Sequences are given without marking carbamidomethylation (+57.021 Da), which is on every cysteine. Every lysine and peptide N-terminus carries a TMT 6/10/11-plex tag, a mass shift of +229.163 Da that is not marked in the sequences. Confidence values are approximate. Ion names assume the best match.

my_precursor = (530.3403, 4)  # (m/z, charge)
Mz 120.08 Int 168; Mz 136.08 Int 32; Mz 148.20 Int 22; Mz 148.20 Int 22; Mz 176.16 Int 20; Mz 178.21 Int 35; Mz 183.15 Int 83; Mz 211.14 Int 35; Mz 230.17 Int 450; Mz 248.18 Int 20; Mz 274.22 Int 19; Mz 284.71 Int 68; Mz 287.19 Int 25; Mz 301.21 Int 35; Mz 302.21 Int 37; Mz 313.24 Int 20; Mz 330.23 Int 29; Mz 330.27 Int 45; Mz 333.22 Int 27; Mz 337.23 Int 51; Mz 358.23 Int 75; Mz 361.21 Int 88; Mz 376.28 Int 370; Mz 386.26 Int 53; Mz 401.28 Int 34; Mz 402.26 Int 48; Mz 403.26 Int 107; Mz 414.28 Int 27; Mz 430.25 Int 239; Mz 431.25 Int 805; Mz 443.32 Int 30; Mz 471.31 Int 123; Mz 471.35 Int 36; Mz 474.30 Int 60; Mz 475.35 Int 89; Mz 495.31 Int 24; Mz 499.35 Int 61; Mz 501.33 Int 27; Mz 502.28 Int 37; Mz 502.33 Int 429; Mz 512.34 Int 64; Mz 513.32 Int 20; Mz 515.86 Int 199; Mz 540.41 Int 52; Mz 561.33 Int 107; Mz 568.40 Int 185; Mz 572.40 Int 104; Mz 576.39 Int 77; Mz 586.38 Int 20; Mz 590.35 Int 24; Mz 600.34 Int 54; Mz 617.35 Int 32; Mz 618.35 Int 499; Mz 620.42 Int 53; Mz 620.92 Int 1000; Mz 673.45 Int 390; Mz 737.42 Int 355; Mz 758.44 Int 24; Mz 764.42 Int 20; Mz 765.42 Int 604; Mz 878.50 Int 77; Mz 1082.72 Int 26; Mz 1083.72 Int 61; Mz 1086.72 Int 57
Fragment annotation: 376.28 -> y_1+, 475.35 -> y_2+, 576.39 -> y_3+, 673.45 -> y_4+, 337.23 -> y_4++, 515.86 -> y_5++, 572.40 -> y_6++, 620.92 -> y_7++, 414.28 -> y_7+++, 361.21 -> b_1+, 474.30 -> b_2+, 561.33 -> b_3+, 618.35 -> b_4+, 765.42 -> b_5+, 878.50 -> b_6+, 600.34 -> b_4-H2O+, 333.22 -> a_1+, 590.35 -> a_4+, 737.42 -> a_5+, 183.15 -> internal IP-CO, 211.14 -> internal IP, 471.35 -> internal LK, 568.40 -> internal PLK, 120.08 -> imm F, 230.17 -> intact tag
Suggested sequence: MLSGFIPLKPTVK 99%
Molecular formula: C92[13C]12H175N18[15N]3O22S | Calculated monoisotopic mass: 2117.3255 Da | Precursor mass error: +3.1 ppm | Matched intensity: 64% | Backbone bonds with an ion: 12 of 12 | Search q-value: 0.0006 | Order taken from the database: none

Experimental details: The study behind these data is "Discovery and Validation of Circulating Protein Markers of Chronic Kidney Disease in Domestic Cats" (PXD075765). Biological source: Felis catus. The peptides come from proteins digested with trypsin. Instrument used: Orbitrap Fusion Lumos.